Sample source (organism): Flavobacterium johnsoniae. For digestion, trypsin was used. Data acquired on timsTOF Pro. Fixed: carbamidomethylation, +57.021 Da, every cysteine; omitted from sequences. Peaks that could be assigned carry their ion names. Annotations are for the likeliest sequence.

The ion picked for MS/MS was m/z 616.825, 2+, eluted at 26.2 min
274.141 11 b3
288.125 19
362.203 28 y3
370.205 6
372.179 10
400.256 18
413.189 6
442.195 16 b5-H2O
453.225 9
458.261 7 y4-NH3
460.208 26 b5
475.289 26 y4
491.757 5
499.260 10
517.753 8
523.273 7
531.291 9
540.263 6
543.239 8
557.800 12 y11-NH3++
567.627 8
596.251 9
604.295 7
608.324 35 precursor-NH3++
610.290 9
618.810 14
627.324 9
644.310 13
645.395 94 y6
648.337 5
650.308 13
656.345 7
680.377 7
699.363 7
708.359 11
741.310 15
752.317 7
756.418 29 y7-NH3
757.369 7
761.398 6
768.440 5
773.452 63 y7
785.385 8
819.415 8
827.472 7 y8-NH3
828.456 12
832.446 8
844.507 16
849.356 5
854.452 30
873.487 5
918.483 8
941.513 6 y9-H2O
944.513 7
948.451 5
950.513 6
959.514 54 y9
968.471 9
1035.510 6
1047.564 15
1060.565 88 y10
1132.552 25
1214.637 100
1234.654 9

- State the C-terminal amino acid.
  Lysine (K).

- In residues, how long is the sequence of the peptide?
  Number of residues: 12.

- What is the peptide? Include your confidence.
  TATDAQGLLSQK - 0.99